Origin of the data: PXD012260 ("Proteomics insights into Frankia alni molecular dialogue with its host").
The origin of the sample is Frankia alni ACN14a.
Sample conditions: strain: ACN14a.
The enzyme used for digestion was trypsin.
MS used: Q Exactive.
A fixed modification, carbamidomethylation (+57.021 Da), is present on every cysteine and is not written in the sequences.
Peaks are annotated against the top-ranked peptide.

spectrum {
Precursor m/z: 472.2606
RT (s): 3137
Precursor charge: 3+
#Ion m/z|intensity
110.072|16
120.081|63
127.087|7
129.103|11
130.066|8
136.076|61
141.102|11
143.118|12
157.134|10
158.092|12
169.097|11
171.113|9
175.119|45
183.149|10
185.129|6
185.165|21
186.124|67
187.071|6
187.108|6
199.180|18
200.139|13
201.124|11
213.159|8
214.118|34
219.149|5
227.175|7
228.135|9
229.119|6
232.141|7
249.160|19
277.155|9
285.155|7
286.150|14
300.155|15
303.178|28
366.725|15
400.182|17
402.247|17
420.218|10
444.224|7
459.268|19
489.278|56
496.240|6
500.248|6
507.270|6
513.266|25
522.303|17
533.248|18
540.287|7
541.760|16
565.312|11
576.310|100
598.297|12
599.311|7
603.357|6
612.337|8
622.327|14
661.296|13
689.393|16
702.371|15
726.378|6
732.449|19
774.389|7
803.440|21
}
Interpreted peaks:
| m/z | ion |
|---|---|
| 175.119 | y1 +R |
| 232.141 | y2 +G |
| 303.178 | y3 +A |
| 402.247 | y4 +V |
| 489.278 | y5 +S |
| 576.310 | y6 +S |
| 689.393 | y7 +I |
| 803.440 | y8 +N |
| 214.118 | b2 +NV |
| 285.155 | b3 +A |
| 400.182 | b4 +D |
| 513.266 | b5 +L |
| 612.337 | b6 +V |
| 726.378 | b7 +N |
| 158.092 | y1-NH3 |
| 286.150 | y3-NH3 |
| 496.240 | b5-NH3 |
| 186.124 | a2 |
| 143.118 | int(VA-CO) |
| 169.097 | int(SV-H2O) |
| 171.113 | int(VA) |
| 185.165 | int(LV-CO) |
| 187.071 | int(AD) |
| 187.108 | int(SV) |
| 200.139 | int(NI-CO) |
| 201.124 | int(IS) |
| 213.159 | int(LV) |
| 228.135 | int(NI) |
| 229.119 | int(DL) |
| 300.155 | int(ADL) |
Putative IDs:
- NVADLVNISSVAGR - 0.99
Modified residues: none; Calculated mass: 1413.7576 Da; Mass error: +1.7 ppm; Intensity explained: 56%; Backbone bonds with an ion: 12 of 13; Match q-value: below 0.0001; Observed mass: 1413.760 Da; Residues whose order the peaks leave open: N1-V2